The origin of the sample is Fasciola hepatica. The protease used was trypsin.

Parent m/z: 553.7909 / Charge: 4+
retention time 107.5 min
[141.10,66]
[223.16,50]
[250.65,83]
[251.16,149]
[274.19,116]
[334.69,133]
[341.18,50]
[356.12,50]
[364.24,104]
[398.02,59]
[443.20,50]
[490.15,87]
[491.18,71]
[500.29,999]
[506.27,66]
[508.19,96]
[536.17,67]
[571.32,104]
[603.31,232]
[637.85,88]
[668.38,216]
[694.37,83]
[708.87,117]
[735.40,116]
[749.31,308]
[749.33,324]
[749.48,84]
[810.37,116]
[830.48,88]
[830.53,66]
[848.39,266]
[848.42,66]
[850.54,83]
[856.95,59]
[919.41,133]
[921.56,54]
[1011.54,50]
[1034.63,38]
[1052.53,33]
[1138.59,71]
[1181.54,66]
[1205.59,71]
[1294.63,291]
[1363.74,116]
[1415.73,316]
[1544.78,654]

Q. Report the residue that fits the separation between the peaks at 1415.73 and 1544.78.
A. Gap of 129.05 observed, consistent with residue mass 129.04 for glutamate (E).

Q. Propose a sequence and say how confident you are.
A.
#1 LHIEELFEHGPIEPAPEVR, 0.99

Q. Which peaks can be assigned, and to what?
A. 500.29 y4 | 1544.78 b13 | 1415.73 b12 | 603.31 b10++ | 668.38 y6 | 334.69 y6++ | 735.40 b6 | 274.19 y2 | 364.24 b3 | 571.32 y5 | 250.65 y4++ | 1205.59 b10 | 506.27 b8++ | 856.95 b15++

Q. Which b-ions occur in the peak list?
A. b3, b6, b8, b10, b12, b13 and b15.

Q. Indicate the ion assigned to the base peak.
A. The signal at m/z 500.29 corresponds to y4, namely the last 4 residues (PEVR), charge 1+.

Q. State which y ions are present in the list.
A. y2, y4, y5 and y6.